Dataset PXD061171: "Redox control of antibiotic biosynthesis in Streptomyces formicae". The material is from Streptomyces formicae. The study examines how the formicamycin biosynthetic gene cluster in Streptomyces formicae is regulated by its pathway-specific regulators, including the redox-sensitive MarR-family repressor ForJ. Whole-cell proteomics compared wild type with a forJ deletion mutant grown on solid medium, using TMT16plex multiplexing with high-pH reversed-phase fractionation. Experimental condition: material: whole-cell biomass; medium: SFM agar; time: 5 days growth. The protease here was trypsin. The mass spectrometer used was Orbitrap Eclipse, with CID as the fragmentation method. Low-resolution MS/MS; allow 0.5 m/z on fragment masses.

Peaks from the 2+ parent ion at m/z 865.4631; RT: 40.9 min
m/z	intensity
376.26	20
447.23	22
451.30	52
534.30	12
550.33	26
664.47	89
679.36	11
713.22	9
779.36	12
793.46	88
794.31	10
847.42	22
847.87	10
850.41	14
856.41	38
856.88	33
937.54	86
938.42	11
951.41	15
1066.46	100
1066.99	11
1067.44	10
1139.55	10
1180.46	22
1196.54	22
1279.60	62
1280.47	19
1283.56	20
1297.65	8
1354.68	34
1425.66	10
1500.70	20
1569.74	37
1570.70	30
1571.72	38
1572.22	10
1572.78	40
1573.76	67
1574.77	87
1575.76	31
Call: (+304.21)-AASGSDSADNVK(+304.21)
Est. probability: 0.99
Modified residues: a TMTpro tag on the N-terminus and a TMTpro tag on K12
Monoisotopic mass: 1728.9139 Da
Share of listed intensity explained: 62%
Cleavages seen: 10 of 11
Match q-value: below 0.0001
Protein: Neutral metalloproteinase (KY5_5586c, A0A291QGJ2)
Species: Streptomyces formicae
Observed mass: 1728.912 Da
Order not fixed by the main ion series: S5-D6
Peaks accounted for:
376.26	20	b1
447.23	22	b2
451.30	52	y1
534.30	12	b3
550.33	26	y2
664.47	89	y3
679.36	11	none
713.22	9	none
779.36	12	y4
793.46	88	b6
794.31	10	b6 iso1
847.42	22	none
847.87	10	none
850.41	14	y5
856.41	38	precursor-H2O 2+
856.88	33	none
937.54	86	y6
938.42	11	y6 iso1
951.41	15	b8
1066.46	100	b9
1066.99	11	none
1067.44	10	none
1139.55	10	y8
1180.46	22	b10
1196.54	22	y9
1279.60	62	b11
1280.47	19	b11 iso1
1283.56	20	y10
1297.65	8	none
1354.68	34	y11
1425.66	10	none
1500.70	20	none
1569.74	37	none
1570.70	30	none
1571.72	38	none
1572.22	10	none
1572.78	40	none
1573.76	67	none
1574.77	87	none
1575.76	31	none